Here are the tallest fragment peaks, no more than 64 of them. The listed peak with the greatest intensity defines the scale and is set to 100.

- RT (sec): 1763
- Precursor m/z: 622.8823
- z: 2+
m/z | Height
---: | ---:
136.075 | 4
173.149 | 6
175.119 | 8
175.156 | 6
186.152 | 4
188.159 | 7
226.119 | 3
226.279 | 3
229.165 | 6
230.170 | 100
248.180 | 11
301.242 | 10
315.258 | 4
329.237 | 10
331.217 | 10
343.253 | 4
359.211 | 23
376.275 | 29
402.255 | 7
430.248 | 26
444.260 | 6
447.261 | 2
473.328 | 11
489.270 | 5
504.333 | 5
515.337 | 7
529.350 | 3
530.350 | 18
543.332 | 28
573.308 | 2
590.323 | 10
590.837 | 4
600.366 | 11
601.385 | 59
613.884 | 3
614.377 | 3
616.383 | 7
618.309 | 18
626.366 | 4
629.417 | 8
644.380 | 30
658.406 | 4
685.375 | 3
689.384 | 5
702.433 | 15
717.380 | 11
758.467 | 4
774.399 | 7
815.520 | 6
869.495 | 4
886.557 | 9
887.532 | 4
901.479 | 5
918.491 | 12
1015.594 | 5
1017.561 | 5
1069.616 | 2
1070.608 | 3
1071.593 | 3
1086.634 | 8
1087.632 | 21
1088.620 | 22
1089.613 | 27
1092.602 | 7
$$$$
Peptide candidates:
1. (+229.16)-EALTPQK(+229.16), 0.99
Bond coverage: 6 of 6 | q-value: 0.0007 | Protein: Lysine-specific histone demethylase 2 (KDM1B, Q8NB78) | Residues the ladder does not order: none
Annotation: y1 +K(+229.16) 376.28 | y2 +Q 504.33 | y3 +P 601.39 | y4 +T 702.43 | y5 +L 815.52 | y6 +A 886.56 | b1 +(+229.16)-E 359.21 | b2 +A 430.25 | b3 +L 543.33 | b4 +T 644.38 | b6 +PQ 869.50 | b4-H2O 626.37 | a1 331.22 | a2 402.26 | a3 515.34 | a4 616.38 | p-H2O 2+ 613.88 | tag ion 230.17

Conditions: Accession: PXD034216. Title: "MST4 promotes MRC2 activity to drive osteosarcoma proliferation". Derived from Homo sapiens. Recorded for this sample: strain: SaOS-2; material: osteosarcoma cells; tmt mix: MST4 overexpression and empty vector control, three replicates each. Digestion protease: trypsin. Note that the data were acquired on Orbitrap Fusion with HCD fragmentation.